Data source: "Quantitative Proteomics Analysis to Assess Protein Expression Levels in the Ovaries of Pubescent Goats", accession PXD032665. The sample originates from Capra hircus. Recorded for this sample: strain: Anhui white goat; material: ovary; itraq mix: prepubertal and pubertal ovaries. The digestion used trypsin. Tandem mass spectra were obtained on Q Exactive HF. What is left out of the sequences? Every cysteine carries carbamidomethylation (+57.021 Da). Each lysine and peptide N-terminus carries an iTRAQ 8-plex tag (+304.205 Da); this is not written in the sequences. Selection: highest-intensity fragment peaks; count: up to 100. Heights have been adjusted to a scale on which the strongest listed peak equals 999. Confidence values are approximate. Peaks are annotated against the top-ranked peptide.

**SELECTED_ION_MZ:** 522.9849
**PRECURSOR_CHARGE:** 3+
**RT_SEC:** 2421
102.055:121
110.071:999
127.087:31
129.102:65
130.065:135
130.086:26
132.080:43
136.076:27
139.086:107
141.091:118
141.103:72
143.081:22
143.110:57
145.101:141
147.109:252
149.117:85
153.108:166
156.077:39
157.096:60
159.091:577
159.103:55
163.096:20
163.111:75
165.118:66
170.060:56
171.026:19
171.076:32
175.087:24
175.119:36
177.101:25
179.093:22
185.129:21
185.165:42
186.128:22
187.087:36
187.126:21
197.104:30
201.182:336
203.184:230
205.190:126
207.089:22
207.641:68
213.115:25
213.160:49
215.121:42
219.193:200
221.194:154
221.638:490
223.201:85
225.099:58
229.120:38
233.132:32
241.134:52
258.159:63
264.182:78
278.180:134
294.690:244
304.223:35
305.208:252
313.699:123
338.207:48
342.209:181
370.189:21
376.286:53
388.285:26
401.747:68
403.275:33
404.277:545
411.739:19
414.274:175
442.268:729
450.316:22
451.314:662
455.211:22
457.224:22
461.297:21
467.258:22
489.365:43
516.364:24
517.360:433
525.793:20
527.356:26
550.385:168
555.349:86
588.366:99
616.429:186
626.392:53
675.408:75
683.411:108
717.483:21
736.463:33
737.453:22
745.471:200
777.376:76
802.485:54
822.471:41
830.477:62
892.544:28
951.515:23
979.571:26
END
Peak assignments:
y1 +K	451.314
y2 +H	588.366
y2++	294.690
y3 +S	675.408
y3++	338.207
y4 +F	822.471
y4++	411.739
y5 +E	951.515
y6++ +V	525.793
b1 +V	404.277
b2 +L	517.360
b3 +V	616.429
b4 +E	745.471
b5 +F	892.544
b6 +S	979.571
y5-H2O++	467.258
a1	376.286
a2	489.365
E immonium	102.055
H immonium	110.071
intact tag	305.208
Interpretation: VLVEFSHK
Assignment confidence: near certain, 99%
Alternatives: nothing close
Modified residues: only the fixed ones
Formula: C59[13C]14H119N17[15N]2O18
Calculated mass: 1565.9391 Da
Precursor error: -4.0 ppm
Explained intensity: 37%
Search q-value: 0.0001
Protein's organism: Capra hircus
Residues whose order the peaks leave open: none
Probably mixed in: HIAGFWVK, charge 3, m/z 522.65; its peaks: y2 550.385, b2 555.349, b3 626.392, b4 683.411, y3 736.463, b5 830.477